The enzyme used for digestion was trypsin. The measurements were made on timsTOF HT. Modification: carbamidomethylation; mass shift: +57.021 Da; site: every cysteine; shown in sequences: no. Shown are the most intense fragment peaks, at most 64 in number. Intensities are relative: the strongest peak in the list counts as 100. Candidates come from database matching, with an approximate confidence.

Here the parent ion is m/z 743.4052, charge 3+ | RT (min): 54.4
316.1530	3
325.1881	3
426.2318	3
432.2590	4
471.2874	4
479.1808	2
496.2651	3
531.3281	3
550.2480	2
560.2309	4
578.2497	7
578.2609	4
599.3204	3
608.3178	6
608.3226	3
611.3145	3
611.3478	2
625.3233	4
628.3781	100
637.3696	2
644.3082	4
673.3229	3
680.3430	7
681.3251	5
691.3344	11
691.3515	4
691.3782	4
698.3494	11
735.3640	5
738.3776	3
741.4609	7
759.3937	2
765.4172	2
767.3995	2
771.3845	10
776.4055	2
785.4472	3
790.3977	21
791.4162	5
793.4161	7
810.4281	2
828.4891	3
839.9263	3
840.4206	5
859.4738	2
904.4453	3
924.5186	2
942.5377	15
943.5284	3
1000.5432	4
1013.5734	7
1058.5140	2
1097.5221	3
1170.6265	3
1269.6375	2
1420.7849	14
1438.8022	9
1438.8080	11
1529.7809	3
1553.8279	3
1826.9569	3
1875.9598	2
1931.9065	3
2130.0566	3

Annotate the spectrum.
316.1530 [internal VSE], 325.1881 [internal PLN], 426.2318 [internal PLNT], 432.2590 [y4], 479.1808 [internal SEFD], 531.3281 [y5], 611.3145 [internal PLNTAN], 611.3478 [y6-17], 628.3781 [y6], 673.3229 [b6-18], 691.3344 [b6], 741.4609 [y7], 790.3977 [b7], 828.4891 [y8], 924.5186 [y9-18], 942.5377 [y9], 1000.5432 [b9], 1013.5734 [y10], 1269.6375 [b12-17], 1420.7849 [y14-18], 1438.8022 [y14]

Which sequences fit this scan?
LVSEFDVPLNTANSIPVVTGR (high)